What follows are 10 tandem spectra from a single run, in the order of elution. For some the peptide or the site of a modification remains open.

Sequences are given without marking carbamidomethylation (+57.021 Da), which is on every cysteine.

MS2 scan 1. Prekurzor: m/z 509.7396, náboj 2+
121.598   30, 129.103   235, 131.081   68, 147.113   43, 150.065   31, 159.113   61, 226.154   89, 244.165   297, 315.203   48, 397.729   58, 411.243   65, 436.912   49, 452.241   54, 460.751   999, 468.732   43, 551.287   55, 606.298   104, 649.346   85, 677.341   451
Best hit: KKT(+79.97)IGS(+79.97)PK
Estimated probability: 0.65
Labelled peaks:
121.598   30 unassigned, 129.103   235 y1-H2O, 131.081   68 unassigned, 147.113   43 y1, 150.065   31 unassigned, 159.113   61 unassigned, 226.154   89 y2-H2O, 244.165   297 y2, 315.203   48 unassigned, 397.729   58 unassigned, 411.243   65 unassigned, 436.912   49 unassigned, 452.241   54 unassigned, 460.751   999 prec-H3PO4^2+, 468.732   43 unassigned, 551.287   55 b4, 606.298   104 unassigned, 649.346   85 unassigned, 677.341   451 b6-H3PO4

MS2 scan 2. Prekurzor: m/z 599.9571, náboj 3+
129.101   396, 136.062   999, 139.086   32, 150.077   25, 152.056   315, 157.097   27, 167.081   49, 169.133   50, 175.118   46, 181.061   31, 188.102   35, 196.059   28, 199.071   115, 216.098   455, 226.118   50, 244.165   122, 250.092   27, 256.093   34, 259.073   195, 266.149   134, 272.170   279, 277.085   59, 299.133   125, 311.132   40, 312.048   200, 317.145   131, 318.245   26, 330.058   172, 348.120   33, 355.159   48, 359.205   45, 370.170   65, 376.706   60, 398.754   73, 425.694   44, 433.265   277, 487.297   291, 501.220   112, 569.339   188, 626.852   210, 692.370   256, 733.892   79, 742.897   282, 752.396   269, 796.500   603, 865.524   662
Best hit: no reliable match

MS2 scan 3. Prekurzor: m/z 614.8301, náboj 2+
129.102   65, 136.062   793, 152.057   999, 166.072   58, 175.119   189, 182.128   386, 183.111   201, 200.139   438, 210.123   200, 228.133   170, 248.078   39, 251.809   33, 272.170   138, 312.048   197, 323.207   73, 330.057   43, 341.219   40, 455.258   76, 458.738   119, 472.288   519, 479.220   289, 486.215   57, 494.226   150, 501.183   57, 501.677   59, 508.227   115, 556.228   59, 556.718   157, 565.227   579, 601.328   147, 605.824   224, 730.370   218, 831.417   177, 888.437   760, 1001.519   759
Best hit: no peptide assigned

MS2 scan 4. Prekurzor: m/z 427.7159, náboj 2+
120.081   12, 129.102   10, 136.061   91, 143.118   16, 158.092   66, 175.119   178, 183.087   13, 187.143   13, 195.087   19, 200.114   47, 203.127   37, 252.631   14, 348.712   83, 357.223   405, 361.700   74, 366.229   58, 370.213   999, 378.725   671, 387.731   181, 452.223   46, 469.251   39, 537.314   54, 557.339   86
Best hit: no peptide assigned

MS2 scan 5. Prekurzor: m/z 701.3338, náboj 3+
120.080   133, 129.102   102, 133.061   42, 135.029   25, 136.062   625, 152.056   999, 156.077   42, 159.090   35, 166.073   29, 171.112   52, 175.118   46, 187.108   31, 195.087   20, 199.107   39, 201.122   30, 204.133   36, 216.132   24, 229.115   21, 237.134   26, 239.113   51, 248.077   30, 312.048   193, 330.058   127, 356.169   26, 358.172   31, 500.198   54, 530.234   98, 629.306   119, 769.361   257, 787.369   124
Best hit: no peptide assigned

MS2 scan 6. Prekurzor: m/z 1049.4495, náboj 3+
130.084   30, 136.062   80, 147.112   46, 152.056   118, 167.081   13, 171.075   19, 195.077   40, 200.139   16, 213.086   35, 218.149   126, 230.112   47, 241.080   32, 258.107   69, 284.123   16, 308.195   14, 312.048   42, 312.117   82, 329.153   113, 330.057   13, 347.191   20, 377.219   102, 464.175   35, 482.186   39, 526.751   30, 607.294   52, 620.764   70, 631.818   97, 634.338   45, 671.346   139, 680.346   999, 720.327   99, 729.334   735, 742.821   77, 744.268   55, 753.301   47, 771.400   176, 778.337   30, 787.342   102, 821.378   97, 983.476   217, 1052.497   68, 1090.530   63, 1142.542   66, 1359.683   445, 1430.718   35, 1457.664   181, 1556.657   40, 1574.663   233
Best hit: QEASTGQS(+79.97)PEDHASLAPPLS(+79.97)PDHSSLEAK
Estimated probability: 0.50
Competing matches: QEAS(+79.97)TGQSPEDHASLAPPLS(+79.97)PDHSSLEAK 0.25; QEAST(+79.97)GQSPEDHASLAPPLS(+79.97)PDHSSLEAK 0.10
Localization is not certain.
Labelled peaks, taking the likeliest candidate:
130.084   30 y1-NH3, 136.062   80 unassigned, 147.112   46 y1, 152.056   118 unassigned, 167.081   13 unassigned, 171.075   19 unassigned, 195.077   40 unassigned, 200.139   16 y2-H2O, 213.086   35 PD internal, 218.149   126 y2, 230.112   47 a2, 241.080   32 b2-NH3, 258.107   69 b2, 284.123   16 unassigned, 308.195   14 PPL internal, 312.048   42 unassigned, 312.117   82 b3-NH3, 329.153   113 unassigned, 330.057   13 unassigned, 347.191   20 y3, 377.219   102 unassigned, 464.175   35 unassigned, 482.186   39 unassigned, 526.751   30 y10-H3PO4^2+, 607.294   52 unassigned, 620.764   70 unassigned, 631.818   97 y12-H3PO4^2+, 634.338   45 y6, 671.346   139 unassigned, 680.346   999 y13-H3PO4^2+, 720.327   99 y13-H2O^2+, 729.334   735 y13^2+, 742.821   77 unassigned, 744.268   55 b14-H2O^2+, 753.301   47 unassigned, 771.400   176 y7, 778.337   30 unassigned, 787.342   102 unassigned, 821.378   97 unassigned, 983.476   217 y9, 1052.497   68 y10-H3PO4, 1090.530   63 y21-H3PO4^2+, 1142.542   66 unassigned, 1359.683   445 y13-H3PO4, 1430.718   35 y14-H3PO4, 1457.664   181 y13, 1556.657   40 unassigned, 1574.663   233 unassigned

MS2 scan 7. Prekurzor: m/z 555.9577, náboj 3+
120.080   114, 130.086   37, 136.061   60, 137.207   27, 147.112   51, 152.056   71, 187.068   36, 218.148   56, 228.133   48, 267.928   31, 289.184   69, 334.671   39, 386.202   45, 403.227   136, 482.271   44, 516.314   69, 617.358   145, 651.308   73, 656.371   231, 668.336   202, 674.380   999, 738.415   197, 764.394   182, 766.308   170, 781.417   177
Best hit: GKGPLKNTSDVIS(+79.97)AAK
Estimated probability: 0.55
Competing matches: GKGPLKNTS(+79.97)DVISAAK 0.10
Localization is not certain.
Labelled peaks, taking the likeliest candidate:
120.080   114 unassigned, 130.086   37 y1-NH3, 136.061   60 unassigned, 137.207   27 unassigned, 147.112   51 y1, 152.056   71 unassigned, 187.068   36 unassigned, 218.148   56 y2, 228.133   48 unassigned, 267.928   31 unassigned, 289.184   69 y3, 334.671   39 y6^2+, 386.202   45 unassigned, 403.227   136 unassigned, 482.271   44 unassigned, 516.314   69 unassigned, 617.358   145 unassigned, 651.308   73 y6-NH3, 656.371   231 unassigned, 668.336   202 y6, 674.380   999 unassigned, 738.415   197 unassigned, 764.394   182 unassigned, 766.308   170 unassigned, 781.417   177 unassigned

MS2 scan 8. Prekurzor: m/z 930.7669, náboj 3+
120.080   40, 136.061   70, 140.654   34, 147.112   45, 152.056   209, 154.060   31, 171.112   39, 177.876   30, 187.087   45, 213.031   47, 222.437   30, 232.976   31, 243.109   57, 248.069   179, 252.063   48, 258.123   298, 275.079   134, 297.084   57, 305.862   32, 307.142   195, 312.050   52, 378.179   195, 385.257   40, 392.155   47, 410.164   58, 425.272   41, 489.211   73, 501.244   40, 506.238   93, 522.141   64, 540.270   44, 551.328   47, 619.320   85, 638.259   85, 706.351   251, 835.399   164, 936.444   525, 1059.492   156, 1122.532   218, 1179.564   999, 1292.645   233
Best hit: unknown

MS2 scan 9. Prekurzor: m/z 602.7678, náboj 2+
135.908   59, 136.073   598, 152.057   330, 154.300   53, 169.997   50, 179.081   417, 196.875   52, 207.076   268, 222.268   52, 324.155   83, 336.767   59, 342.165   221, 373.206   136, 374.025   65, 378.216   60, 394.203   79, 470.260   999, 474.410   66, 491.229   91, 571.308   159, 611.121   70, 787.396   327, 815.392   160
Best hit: no confident match

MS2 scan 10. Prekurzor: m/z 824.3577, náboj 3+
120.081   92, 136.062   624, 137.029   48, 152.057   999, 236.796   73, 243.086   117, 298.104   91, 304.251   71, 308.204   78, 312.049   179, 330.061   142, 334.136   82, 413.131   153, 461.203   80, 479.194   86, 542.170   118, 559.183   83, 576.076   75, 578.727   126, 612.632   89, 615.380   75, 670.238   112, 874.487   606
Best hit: not identified

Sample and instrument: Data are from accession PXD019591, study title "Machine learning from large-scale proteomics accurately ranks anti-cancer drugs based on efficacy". Sample species: Homo sapiens. Proteolysis: trypsin. Instrument for these spectra: Q Exactive Plus.